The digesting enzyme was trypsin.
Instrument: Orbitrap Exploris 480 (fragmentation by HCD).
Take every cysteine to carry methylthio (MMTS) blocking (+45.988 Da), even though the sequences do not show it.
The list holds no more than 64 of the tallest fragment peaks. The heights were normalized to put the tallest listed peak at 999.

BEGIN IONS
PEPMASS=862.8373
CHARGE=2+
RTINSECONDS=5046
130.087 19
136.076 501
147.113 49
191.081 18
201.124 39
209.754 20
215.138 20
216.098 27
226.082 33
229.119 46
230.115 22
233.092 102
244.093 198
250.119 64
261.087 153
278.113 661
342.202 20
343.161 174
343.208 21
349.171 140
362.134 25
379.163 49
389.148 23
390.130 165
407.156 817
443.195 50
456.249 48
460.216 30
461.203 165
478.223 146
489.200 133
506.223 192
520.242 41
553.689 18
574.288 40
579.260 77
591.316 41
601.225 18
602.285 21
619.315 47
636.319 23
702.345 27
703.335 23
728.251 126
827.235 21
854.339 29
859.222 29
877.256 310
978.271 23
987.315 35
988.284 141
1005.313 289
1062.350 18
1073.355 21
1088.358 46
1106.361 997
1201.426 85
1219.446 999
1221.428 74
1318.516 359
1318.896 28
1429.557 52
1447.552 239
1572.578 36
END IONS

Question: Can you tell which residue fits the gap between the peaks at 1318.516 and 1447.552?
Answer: The peaks are 129.036 apart, matching glutamate (E) with residue mass 129.043.

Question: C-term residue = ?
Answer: K, that is, lysine.

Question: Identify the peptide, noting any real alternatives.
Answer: YNEVLTQCCTESDK
How sure: confident
Also possible: none found

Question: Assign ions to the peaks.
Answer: 130.087 y1-17, 136.076 immonium Y, 147.113 y1, 201.124 internal EV-28, 215.138 internal LT, 216.098 internal NE-28, 226.082 internal NE-18, 229.119 internal EV, 230.115 internal TQ, 244.093 internal NE, 250.119 a2, 261.087 b2-17, 278.113 b2, 342.202 internal EVL, 343.161 internal NEV, 349.171 y3, 379.163 a3, 389.148 b3-18, 390.130 b3-17, 407.156 b3, 456.249 internal NEVL, 489.200 b4-17, 506.223 b4, 553.689 y9^2+, 579.260 y5, 591.316 a5, 601.225 y10-18^2+, 602.285 b5-17, 619.315 b5, 702.345 b6-18, 703.335 b6-17, 728.251 y6, 877.256 y7, 987.315 y8-18, 988.284 y8-17, 1005.313 y8, 1088.358 y9-18, 1106.361 y9, 1201.426 y10-18, 1219.446 y10, 1318.516 y11, 1429.557 y12-18, 1447.552 y12

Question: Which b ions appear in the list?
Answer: b2, b3, b4 and b5.

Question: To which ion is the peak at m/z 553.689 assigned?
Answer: The signal at m/z 553.689 is annotated y9^2+: the last 9 residues (TQCCTESDK), charge 2+.